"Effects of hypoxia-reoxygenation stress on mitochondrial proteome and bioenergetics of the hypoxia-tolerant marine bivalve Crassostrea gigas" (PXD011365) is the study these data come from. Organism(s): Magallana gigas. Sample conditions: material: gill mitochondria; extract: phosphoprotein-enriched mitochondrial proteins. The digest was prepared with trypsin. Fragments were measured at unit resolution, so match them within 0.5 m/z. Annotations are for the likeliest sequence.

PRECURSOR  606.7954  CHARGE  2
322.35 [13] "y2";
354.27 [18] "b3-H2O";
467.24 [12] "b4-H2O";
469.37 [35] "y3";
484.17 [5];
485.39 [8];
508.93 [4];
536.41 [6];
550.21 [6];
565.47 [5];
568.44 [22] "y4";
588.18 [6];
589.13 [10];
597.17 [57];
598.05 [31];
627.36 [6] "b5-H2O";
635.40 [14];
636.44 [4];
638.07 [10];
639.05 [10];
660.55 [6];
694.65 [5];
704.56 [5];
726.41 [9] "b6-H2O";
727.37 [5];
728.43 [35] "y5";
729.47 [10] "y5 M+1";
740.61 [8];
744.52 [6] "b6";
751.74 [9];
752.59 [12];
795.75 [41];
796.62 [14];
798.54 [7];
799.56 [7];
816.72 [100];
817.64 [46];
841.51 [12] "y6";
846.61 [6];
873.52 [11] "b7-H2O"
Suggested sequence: ENQLC(cam)VFFR
Assignment confidence: confident
Chemical formula: C54H81N15O15S; Precursor error: +0.4 ppm; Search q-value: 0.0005